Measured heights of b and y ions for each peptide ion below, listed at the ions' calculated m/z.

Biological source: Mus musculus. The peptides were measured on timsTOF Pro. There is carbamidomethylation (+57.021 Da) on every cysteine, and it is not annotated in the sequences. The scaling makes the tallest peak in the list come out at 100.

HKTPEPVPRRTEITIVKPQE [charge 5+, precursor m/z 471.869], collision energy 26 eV
297.156 71 b(5)^2
367.209 60 b(3)
373.172 100 y(3)
464.262 28 b(4)
464.279 43 y(8)^2
501.267 73 y(4)
593.304 79 b(5)
600.335 37 y(5)
650.368 28 b(11)^2
713.419 45 y(6)
735.425 36 y(12)^2
783.952 35 y(13)^2
789.425 7 b(7)
814.467 70 y(7)
821.955 45 b(14)^2
878.497 49 b(15)^2
927.551 32 y(8)
928.031 32 b(16)^2

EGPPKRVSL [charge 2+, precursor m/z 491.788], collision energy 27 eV
474.303 22 y(4)
602.398 17 y(5)
665.373 8 b(6)
699.451 100 y(6)
764.441 17 b(7)
796.504 27 y(7)
851.473 14 b(8)
853.525 15 y(8)

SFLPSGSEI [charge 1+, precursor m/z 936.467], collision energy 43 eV
348.192 16 b(3)
445.245 22 b(4)
492.230 22 y(5)
532.277 41 b(5)
589.283 100 y(6)
589.298 53 b(6)
676.330 16 b(7)
702.367 36 y(7)
805.373 28 b(8)

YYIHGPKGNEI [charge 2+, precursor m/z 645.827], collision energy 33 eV
327.134 83 b(2)
375.187 9 y(3)
432.209 10 y(4)
440.218 23 b(3)
560.304 15 y(5)
577.277 64 b(4)
634.298 47 b(5)
657.357 41 y(6)
714.378 89 y(7)
731.351 10 b(6)
851.437 100 y(8)
859.446 28 b(7)
916.468 15 b(8)
964.521 33 y(9)
1030.510 15 b(9)